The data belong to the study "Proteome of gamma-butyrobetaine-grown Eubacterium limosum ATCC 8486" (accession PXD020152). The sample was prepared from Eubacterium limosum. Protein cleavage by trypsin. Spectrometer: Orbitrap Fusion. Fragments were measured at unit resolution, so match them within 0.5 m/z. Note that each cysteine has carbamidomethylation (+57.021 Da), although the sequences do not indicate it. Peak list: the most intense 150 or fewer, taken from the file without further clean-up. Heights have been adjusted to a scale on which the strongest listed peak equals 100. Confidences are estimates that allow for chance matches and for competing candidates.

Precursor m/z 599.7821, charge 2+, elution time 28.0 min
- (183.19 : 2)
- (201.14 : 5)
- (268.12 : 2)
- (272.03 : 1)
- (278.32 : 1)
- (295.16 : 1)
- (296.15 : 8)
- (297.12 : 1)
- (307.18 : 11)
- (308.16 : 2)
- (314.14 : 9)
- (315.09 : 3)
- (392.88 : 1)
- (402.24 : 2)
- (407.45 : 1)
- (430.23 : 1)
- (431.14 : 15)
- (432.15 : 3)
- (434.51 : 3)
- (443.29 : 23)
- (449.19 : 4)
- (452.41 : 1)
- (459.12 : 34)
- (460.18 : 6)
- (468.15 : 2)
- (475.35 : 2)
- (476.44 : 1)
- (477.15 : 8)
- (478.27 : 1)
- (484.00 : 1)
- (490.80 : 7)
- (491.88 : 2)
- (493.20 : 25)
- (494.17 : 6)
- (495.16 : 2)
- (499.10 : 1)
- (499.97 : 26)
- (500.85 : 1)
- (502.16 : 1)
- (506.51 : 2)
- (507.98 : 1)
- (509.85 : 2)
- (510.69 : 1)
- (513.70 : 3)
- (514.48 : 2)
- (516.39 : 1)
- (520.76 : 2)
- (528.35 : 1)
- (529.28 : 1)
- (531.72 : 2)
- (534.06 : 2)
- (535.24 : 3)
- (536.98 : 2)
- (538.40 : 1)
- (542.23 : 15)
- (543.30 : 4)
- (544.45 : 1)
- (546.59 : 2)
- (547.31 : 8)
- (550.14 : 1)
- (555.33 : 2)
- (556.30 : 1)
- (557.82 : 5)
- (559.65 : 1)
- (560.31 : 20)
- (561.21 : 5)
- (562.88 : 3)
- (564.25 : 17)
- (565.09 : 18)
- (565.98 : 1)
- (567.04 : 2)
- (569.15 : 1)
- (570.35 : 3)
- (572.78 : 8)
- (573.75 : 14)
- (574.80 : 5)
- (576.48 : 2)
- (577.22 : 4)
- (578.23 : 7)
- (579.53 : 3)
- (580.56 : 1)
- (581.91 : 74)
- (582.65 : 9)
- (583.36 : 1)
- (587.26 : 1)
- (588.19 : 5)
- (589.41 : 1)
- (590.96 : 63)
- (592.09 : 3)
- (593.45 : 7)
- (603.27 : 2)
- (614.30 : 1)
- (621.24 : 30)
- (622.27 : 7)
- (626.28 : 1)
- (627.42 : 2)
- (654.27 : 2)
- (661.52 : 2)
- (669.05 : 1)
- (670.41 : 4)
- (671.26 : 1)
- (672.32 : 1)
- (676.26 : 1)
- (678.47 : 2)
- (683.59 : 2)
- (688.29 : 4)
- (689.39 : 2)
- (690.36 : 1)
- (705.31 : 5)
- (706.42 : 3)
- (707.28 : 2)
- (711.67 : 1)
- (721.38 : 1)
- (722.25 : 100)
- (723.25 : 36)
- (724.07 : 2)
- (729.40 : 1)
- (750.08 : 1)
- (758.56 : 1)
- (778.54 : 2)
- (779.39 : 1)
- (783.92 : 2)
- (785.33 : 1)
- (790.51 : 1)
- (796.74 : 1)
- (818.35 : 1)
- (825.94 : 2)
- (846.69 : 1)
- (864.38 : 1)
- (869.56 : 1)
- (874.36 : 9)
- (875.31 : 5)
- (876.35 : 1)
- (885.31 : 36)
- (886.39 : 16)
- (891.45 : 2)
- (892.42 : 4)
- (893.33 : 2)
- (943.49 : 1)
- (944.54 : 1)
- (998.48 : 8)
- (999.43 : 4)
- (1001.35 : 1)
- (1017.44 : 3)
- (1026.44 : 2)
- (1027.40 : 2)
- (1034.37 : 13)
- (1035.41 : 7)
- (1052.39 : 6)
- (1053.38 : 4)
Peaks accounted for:
mz,ion
307.18,y2
493.20,y3
621.24,y4
722.25,y5
885.31,y6
443.29,y6(2+)
998.48,y7
499.97,y7(2+)
535.24,y8(2+)
201.14,b2
314.14,b3
477.15,b4
578.23,b5
892.42,b7
1052.39,b8
705.31,y5-17
296.15,b3-18
459.12,b4-18
560.31,b5-18
688.29,b6-18
874.36,b7-18
1034.37,b8-18
449.19,a4
590.96,precursor-18(2+)
460.18,b4-18 iso1
478.27,b4 iso1
494.17,y3 iso1
561.21,b5-18 iso1
622.27,y4 iso1
689.39,b6-18 iso1
723.25,y5 iso1
886.39,y6 iso1
893.33,b7 iso1
999.43,y7 iso1
1053.38,b8 iso1
Leading candidate: EALYTQWCK
Confidence: confident, 99%
Monoisotopic mass: 1197.5488 Da
Intensity explained: 59%
Bonds covered: 8 of 8
From protein: Glycerol kinase (glpK, A0AAC9QXC0)
Neutral mass: 1197.550 Da
Stretches of unproven order: none